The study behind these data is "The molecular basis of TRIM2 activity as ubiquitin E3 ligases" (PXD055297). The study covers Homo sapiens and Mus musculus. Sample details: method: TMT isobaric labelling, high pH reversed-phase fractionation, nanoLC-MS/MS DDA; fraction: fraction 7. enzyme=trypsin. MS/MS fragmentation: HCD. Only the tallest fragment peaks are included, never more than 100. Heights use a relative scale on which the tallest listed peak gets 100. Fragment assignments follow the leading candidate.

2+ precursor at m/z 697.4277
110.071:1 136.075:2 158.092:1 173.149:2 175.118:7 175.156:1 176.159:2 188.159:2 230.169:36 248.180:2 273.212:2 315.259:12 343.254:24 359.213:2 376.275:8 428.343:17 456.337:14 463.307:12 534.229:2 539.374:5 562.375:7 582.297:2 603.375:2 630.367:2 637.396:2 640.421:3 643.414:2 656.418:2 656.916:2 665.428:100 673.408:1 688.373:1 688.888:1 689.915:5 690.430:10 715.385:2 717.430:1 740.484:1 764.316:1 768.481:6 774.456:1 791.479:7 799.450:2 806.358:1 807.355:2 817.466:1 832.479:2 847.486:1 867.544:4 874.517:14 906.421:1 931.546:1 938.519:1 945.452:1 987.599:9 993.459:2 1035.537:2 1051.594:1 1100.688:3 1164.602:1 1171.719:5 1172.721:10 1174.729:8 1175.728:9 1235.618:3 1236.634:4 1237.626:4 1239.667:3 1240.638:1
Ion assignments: 230.169 -> intact tag; 315.259 -> a1; 343.254 -> b1; 376.275 -> y1; 428.343 -> a2; 456.337 -> b2; 463.307 -> y2; 539.374 -> b3-CH4SO; 562.375 -> y3; 603.375 -> b3; 640.421 -> b4-CH4SO; 665.428 -> precursor-CH4SO++; 673.408 -> y4-NH3; 690.430 -> y4; 768.481 -> b5-CH4SO; 774.456 -> y5-NH3; 791.479 -> y5; 832.479 -> b5; 867.544 -> b6-CH4SO; 874.517 -> y6-CH4SO; 931.546 -> b6; 938.519 -> y6; 987.599 -> y7-CH4SO; 1051.594 -> y7
Top candidate: (tmt)-LIM(ox)TQVSK(tmt)
Match probability: 99%
Modified residues: a TMT 6/10/11-plex tag on the N-terminus, oxidation on M3 and a TMT 6/10/11-plex tag on K8; Chemical formula: C56[13C]8H114N12[15N]2O17S; Precursor mass error: -0.6 ppm; Bonds covered: 7 of 7; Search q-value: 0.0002; Neutral mass: 1392.841 Da